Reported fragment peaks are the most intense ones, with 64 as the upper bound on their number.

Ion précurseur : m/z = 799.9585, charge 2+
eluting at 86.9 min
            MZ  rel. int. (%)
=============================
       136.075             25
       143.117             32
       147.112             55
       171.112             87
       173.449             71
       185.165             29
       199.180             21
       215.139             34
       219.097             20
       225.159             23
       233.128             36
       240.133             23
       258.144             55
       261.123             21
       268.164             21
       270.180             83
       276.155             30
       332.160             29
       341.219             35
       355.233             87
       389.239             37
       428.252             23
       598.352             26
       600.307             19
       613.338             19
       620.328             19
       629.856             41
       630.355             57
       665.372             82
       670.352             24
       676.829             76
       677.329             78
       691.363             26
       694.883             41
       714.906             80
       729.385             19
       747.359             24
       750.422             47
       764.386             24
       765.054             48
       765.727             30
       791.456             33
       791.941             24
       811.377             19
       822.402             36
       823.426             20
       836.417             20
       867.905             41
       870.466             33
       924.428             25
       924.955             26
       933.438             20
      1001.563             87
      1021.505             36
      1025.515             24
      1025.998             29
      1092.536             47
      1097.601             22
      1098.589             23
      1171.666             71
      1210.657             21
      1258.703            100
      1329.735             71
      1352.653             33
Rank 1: VAVASGLGNAKELLEK
Confidence in the match: 99%
Monoisotopic mass: 1597.9039 Da; Precursor mass error: -0.9 ppm; Matched intensity: 47%; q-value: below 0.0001; Measured neutral mass: 1597.902 Da
Peak identities: 143.12 (a2) | 147.11 (y1) | 171.11 (b2) | 258.14 (y2-H2O) | 270.18 (b3) | 276.16 (y2) | 341.22 (b4) | 389.24 (y3) | 428.25 (b5) | 598.35 (b7) | 629.86 (y12²⁺) | 630.36 (y12²⁺ iso1) | 665.37 (y13²⁺) | 714.91 (y14²⁺) | 750.42 (y15²⁺) | 791.46 (prec-NH3²⁺) | 823.43 (b10-NH3) | 1001.56 (y9) | 1097.60 (b12) | 1171.67 (y11) | 1210.66 (b13) | 1258.70 (y12) | 1329.74 (y13)

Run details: Study of urolithin metabolism by gut Enterocloster species. Cultures of E. asparagiformis, E. citroniae and E. pacaense were treated with urolithin M6 or DMSO vehicle, and untargeted proteomics was used to find proteins induced by the urolithin, leading to a 10-hydroxy urolithin dehydroxylase operon (uxd). Conditions of this sample: material: cell lysate; treatment: vehicle (DMSO); time: 4 h. Digestion was done with trypsin. Mass spectrometer: Orbitrap Fusion.